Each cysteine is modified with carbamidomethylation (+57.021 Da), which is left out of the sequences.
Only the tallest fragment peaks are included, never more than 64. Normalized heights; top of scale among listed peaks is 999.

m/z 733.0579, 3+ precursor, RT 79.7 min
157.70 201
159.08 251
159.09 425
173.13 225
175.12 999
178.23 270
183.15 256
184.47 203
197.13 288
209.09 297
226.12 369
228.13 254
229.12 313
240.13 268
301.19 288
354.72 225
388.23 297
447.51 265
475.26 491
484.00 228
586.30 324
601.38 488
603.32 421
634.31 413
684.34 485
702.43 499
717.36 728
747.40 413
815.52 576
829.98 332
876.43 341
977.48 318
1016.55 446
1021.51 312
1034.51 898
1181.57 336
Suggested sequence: RAFIITINSFGTELSKEDR
Match confidence: 0.99
Mods: none | Chemical formula: C97H157N27O31 | Calculated mass: 2196.1539 Da | Error: -0.9 ppm | Intensity explained: 38% | Bonds covered: 10 of 18 | Protein: V-type proton ATPase subunit d 1 (Atp6v0d1, P51863) | Protein positions: 219-237 | Organism: Mus musculus | Precursor neutral mass: 2196.152 Da | Order taken from the database: R1-I5, N8-S9, S15-D18
Fragment annotation: 175.12 (y1), 1034.51 (y9), 815.52 (b7), 702.43 (b6), 601.38 (b5), 634.31 (y5), 747.40 (y6), 876.43 (y7), 1181.57 (y10), 977.48 (y8)

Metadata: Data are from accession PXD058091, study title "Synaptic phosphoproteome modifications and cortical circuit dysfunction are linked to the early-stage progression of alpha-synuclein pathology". The sample under study is from Mus musculus. Sample details: strain: C57; material: sensorimotor cortex homogenate; treatment: alpha-synuclein preformed fibrils; time: 3 months post-injection; extract: phosphopeptide enrichment (PolyMAC). Peptides were generated by digestion with trypsin. The mass spectrometer used was Orbitrap Fusion Lumos, with HCD as the fragmentation method.